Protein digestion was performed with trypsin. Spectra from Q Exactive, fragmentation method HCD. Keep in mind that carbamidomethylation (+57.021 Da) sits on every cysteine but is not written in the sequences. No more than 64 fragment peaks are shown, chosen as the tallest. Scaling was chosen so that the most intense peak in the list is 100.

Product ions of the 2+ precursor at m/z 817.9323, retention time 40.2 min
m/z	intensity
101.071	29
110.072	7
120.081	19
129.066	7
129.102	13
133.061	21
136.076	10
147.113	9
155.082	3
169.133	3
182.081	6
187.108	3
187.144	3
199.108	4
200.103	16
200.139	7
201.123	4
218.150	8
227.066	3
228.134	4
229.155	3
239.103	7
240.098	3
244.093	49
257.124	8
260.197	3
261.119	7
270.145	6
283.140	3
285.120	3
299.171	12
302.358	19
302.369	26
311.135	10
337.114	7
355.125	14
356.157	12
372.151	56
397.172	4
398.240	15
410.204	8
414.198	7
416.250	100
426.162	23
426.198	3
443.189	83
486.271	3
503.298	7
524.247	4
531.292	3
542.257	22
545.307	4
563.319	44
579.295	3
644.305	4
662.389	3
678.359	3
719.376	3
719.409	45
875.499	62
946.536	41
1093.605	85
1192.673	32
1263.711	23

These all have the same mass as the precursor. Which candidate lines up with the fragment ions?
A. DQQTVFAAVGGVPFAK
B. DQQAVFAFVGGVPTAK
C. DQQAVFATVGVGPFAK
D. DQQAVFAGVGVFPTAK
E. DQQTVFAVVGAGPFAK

D
Matches (b and y ions) = 5 for A, 12 for B, 11 for C, 15 for D and 5 for E.

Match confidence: 99%
Peak assignments:
101.071  imm(Q)
120.081  imm(F)
129.066  internal AG
129.102  y1-H2O
147.113  y1
199.108  internal PT
200.103  internal QA
200.139  y2-H2O
201.123  y2-NH3
218.150  y2
227.066  b2-NH3
228.134  internal AGV
244.093  b2
257.124  internal QQ
270.145  internal PTA
299.171  internal QAV
355.125  b3-NH3
372.151  b3
398.240  y4-H2O
416.250  y4
426.162  b4-NH3
443.189  b4
524.247  b5-H2O
542.257  b5
545.307  y5-H2O
563.319  y5
662.389  y6
719.409  y7
875.499  y9
946.536  y10
1093.605  y11
1192.673  y12
1263.711  y13